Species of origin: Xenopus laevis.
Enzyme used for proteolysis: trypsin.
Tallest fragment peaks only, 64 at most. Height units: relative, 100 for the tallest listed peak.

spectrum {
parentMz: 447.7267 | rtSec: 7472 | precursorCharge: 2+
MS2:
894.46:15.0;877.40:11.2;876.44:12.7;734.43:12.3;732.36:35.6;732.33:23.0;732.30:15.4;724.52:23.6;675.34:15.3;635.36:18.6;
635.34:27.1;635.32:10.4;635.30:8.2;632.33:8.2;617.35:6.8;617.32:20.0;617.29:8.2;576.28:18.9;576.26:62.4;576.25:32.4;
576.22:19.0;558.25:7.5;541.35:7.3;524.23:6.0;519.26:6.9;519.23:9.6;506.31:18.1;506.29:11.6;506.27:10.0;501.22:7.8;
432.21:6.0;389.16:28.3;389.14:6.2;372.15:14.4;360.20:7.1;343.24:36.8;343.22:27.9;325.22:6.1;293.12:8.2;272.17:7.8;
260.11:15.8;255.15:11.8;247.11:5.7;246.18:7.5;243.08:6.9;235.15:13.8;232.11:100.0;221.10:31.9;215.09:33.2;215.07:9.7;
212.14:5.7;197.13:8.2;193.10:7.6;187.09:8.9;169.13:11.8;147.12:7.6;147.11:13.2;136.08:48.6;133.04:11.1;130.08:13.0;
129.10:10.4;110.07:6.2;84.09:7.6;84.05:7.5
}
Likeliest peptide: C[Carbamidomethyl]VEYPVK - very strong, 99%
Chemical formula: C40H63N9O12S; Calculated mass: 893.4317 Da; Mass error: +8.0 ppm; Explained intensity: 33%; Measured neutral mass: 893.439 Da
Peak annotations: y1-H2O 129.10, y1-NH3 130.08, a1 133.04, immonium Y 136.08, y1 147.11, a2 232.11, y2 246.18, b2 260.11, y3-H2O 325.22, y3 343.24, b3 389.14, y4 506.29, y5-H2O 617.32, y5 635.34, y6 734.43